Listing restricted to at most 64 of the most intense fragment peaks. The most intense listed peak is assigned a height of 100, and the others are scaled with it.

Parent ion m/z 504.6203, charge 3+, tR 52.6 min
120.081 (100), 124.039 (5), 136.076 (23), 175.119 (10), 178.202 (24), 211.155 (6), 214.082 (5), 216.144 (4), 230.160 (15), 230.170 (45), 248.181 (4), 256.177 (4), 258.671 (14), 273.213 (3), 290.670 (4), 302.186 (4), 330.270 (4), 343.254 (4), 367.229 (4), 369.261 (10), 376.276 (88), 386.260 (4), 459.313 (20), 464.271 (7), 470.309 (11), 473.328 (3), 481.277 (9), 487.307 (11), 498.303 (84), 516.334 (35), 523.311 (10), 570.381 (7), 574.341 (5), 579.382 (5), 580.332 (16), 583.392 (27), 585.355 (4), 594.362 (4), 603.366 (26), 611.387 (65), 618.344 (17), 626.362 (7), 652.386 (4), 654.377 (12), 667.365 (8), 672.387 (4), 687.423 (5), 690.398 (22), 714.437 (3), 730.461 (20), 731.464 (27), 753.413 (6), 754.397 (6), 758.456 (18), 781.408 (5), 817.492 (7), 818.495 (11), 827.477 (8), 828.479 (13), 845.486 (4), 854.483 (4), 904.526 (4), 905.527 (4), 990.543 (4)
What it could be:
  RVLELFSSGM[Oxidation]K[TMT6plex] [0.99]
Mods: oxidation on M10 and a TMT 6/10/11-plex tag on K11 | Calculated monoisotopic mass: 1510.8380 Da | Precursor error: +0.7 ppm | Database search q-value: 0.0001 | Precursor neutral mass: 1510.839 Da | Residues whose order the peaks leave open: R1-V2
Fragment matches:
376.28 → y1
523.31 → y2
580.33 → y3
290.67 → y3++
667.37 → y4
754.40 → y5
256.18 → b2
369.26 → b3
498.30 → b4
611.39 → b5
758.46 → b6
845.49 → b7
459.31 → y2-CH4SO
516.33 → y3-CH4SO
258.67 → y3-CH4SO++
603.37 → y4-CH4SO
690.40 → y5-CH4SO
120.08 → b2-NH3++
481.28 → b4-NH3
594.36 → b5-NH3
827.48 → b7-H2O
470.31 → a4
583.39 → a5
730.46 → a6
817.49 → a7
230.17 → cleaved tag

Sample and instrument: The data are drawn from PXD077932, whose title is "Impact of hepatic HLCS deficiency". The biological source of the sample is Mus musculus. Sample details: run type: fraction series; material: liver; genotype: Hlcs floxed; time: 24 h fasted; tmt mix: eGFP-injected control and iCre-injected Hlcs liver knockout; fraction: 8. Protease: trypsin. MS/MS on Orbitrap Fusion Lumos, fragmentation by HCD.